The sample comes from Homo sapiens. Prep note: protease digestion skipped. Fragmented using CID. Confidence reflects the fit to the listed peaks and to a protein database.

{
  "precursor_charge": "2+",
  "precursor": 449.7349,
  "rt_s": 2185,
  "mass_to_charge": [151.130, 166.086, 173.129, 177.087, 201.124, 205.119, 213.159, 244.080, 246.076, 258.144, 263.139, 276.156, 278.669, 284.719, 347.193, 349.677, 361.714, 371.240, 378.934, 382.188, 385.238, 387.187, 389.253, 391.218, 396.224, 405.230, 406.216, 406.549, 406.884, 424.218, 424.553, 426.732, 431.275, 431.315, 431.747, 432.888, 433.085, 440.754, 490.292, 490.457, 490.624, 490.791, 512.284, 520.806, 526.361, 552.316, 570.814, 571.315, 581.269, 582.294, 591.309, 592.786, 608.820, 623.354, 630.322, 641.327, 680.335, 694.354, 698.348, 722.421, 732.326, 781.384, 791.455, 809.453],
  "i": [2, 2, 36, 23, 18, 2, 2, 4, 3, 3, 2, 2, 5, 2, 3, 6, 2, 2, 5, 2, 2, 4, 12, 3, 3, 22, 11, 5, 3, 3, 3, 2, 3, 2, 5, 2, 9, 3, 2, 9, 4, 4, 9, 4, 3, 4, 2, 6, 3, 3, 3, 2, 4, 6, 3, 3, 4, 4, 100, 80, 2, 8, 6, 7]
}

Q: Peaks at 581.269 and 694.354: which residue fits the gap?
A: Observed difference: 113.085. Matching residue: leucine or isoleucine (L/I). Residue mass: 113.084.

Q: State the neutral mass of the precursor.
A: Mass (neutral) 897.455 Da, computed as (m/z − 1.00728) × 2.

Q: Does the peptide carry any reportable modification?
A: Modifications to report: none.

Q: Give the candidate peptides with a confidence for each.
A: SLGEGHLSV
Confidence: very strong

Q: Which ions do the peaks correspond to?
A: 173.13 is a2, 201.12 is b2, 205.12 is y2, 258.14 is b3, 349.68 is y7^2, 382.19 is b8-H2O^2, 387.19 is b4, 406.22 is y8^2, 512.28 is y5, 581.27 is b6, 641.33 is y6, 680.34 is y7-H2O, 694.35 is b7, 698.35 is y7, 781.38 is b8

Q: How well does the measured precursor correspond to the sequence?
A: m/z calculated: 449.7351. Resulting error: -0.4 ppm.

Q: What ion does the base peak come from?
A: The peak at m/z 698.348 is y7: the last 7 residues (GEGHLSV), charge 1+.

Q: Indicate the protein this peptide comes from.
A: Neuroblast differentiation-associated protein AHNAK (AHNAK, Q09666), residues 5582 to 5590.